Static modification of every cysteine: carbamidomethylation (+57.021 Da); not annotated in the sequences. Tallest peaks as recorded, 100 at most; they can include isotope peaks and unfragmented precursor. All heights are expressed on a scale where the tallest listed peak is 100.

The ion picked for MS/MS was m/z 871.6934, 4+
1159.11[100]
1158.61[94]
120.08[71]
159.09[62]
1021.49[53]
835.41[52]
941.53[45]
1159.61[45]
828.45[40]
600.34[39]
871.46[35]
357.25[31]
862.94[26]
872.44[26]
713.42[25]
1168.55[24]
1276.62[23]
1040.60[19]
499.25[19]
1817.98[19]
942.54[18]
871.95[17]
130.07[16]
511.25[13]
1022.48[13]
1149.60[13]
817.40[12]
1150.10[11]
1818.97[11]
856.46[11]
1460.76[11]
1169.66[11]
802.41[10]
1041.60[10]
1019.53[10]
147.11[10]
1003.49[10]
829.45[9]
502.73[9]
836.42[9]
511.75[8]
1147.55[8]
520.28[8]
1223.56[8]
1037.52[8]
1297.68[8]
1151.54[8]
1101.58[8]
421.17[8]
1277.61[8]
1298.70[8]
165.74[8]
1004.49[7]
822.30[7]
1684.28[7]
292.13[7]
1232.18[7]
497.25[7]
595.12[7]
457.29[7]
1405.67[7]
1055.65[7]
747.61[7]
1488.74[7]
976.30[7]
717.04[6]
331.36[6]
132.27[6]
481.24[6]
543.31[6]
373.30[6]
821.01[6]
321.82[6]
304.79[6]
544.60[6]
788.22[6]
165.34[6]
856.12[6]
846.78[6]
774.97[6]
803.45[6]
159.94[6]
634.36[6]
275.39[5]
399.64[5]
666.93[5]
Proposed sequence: (+42.01)-LHNLNSNWFPEGSKPFIYQEVIDLGGEPIK (0.99)
Precursor error: -1.9 ppm
Bond coverage: 16 of 29
Precursor neutral mass: 3482.744 Da
Residues the ladder does not order: L1-L4, N5-N7, P10-K14, P15-I17, G26-E27, P28-I29
Ions assigned: 120.08 (F immonium); 147.11 (y1); 159.09 (W immonium); 357.25 (y3); 421.17 (int(YQE)); 499.25 (int(PEGSK)); 502.73 (b8-NH3++); 511.25 (b8++); 511.75 (b8++ isotope); 520.28 (b4); 543.31 (y5); 600.34 (y6); 713.42 (y7); 817.40 (b7-H2O); 828.45 (y8); 829.45 (y8 isotope); 835.41 (b7); 836.42 (b7 isotope); 941.53 (y9); 942.54 (y9 isotope); 1003.49 (b8-H2O); 1004.49 (b8-H2O isotope); 1021.49 (b8); 1040.60 (y10); 1041.60 (y10 isotope); 1101.58 (y20-NH3++); 1149.60 (y21-H2O++); 1150.10 (y21-H2O++ isotope); 1151.54 (b9-NH3); 1158.61 (y21++); 1159.11 (y21++ isotope); 1159.61 (y21++ 2nd isotope); 1168.55 (b9); 1169.66 (y11); 1297.68 (y12); 1460.76 (y13); 1817.98 (y16); 1818.97 (y16 isotope)

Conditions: Sample from Homo sapiens. The enzyme used for digestion was trypsin. Dissociation method: HCD.